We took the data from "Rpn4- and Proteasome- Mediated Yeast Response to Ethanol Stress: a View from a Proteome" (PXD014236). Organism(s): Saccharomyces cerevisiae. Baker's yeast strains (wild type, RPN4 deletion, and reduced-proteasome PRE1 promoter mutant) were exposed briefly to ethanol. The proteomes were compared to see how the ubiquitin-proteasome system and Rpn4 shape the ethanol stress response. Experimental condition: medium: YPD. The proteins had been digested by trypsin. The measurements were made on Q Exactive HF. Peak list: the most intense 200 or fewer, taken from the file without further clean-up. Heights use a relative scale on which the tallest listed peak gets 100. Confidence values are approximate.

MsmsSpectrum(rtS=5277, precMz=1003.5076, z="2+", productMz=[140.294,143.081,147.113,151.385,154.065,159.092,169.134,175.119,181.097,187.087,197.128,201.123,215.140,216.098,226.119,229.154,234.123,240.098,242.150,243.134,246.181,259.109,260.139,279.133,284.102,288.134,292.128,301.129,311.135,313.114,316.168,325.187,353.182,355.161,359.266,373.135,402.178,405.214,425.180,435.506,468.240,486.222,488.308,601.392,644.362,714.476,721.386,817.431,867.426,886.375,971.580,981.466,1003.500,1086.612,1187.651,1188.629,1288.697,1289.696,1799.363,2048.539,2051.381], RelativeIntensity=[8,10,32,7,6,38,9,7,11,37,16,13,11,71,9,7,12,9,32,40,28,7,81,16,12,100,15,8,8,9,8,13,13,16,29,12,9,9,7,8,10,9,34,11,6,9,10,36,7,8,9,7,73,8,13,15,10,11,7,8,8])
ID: TWNTNTTTDEQLLELVK, secure, 99%
Molecular formula: C87H140N22O32; Calculated monoisotopic mass: 2005.0004 Da; Precursor error: +0.1 ppm; Explained intensity: 55%; Backbone bonds with an ion: 12 of 16; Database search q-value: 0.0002; Species: Saccharomyces cerevisiae; Specificity: one end was not made by the enzyme
Annotated peaks: 147.11: y1; 246.18: y2; 359.27: y3; 488.31: y4; 601.39: y5; 714.48: y6; 971.58: y8; 1086.61: y9; 1187.65: y10; 1288.70: y11; 288.13: b2; 402.18: b3; 229.15: y2-NH3; 260.14: a2; 215.14: int LE-CO; 216.10: int NT; 242.15: int QL; 243.13: int LE; 301.13: int WN; 373.14: int DEQ; 486.22: int DEQL; 159.09: imm. W; 1289.70: y11 M+1